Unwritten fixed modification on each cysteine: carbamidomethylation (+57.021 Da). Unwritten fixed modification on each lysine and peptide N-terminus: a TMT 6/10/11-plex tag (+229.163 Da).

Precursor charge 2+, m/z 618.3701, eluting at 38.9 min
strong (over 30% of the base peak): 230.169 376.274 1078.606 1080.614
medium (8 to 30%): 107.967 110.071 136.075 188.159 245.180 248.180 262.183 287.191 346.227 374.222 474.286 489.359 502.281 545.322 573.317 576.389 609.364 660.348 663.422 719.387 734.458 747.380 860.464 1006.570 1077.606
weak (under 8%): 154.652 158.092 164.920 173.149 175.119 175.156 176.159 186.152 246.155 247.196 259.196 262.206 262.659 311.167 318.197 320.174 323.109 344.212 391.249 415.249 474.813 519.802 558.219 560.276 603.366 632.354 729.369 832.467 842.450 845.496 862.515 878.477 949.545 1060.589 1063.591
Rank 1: GSQASSLK (prob. 0.99)
Molecular formula: C47[13C]8H96N12[15N]2O17
Theoretical neutral mass: 1234.7287 Da
Precursor mass error: -2.5 ppm
Matched intensity: 56%
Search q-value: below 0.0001
Residues whose order the peaks leave open: none
What each peak is: 230.169 = whole tag, 259.196 = a1, 287.191 = b1, 346.227 = a2, 374.222 = b2, 376.274 = y1, 474.286 = a3, 489.359 = y2, 502.281 = b3, 545.322 = a4, 573.317 = b4, 576.389 = y3, 609.364 = p-H2O^2+, 632.354 = a5, 660.348 = b5, 663.422 = y4, 719.387 = a6, 729.369 = b6-H2O, 734.458 = y5, 747.380 = b6, 832.467 = a7, 842.450 = b7-H2O, 845.496 = y6-NH3, 860.464 = b7, 862.515 = y6, 949.545 = y7

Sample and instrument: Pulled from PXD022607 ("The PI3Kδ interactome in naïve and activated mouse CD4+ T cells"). Species sampled: Mus musculus. Peptides were generated by digestion with trypsin. Run on Q Exactive Plus, fragmented with HCD.